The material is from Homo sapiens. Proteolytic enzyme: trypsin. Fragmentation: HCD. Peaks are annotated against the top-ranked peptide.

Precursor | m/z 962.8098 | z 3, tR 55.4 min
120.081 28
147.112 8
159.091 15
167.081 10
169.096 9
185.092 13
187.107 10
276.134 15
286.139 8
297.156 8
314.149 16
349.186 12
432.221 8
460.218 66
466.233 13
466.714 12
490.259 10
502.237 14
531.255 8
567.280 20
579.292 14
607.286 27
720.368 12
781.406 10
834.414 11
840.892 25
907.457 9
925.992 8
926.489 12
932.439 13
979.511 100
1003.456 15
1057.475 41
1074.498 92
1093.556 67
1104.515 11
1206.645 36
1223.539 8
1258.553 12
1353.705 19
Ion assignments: 979.511 (y9), 1074.498 (b10), 1093.556 (y10), 460.218 (int(PAQY)), 1057.475 (b10-NH3), 1206.645 (y11), 120.081 (immonium F), 607.286 (b5), 567.280 (y5), 1353.705 (y12), 1003.456 (b9), 276.134 (int(FQ)), 579.292 (a5), 185.092 (int(PS)), 466.233 (y4), 720.368 (int(PSFQFI)), 167.081 (int(PS-H2O)), 490.259 (y9++), 781.406 (y7), 169.096 (int(PA)), 147.112 (y1), 297.156 (int(PAQ))
Plausible peptides:
- FPAQYPNNAAPSFQFINPTTITSTMK (90%)
Elemental formula: C132H196N32O39S
Monoisotopic mass: 2885.4058 Da
Error: +0.6 ppm
Bonds covered: 11 of 25
Species: Homo sapiens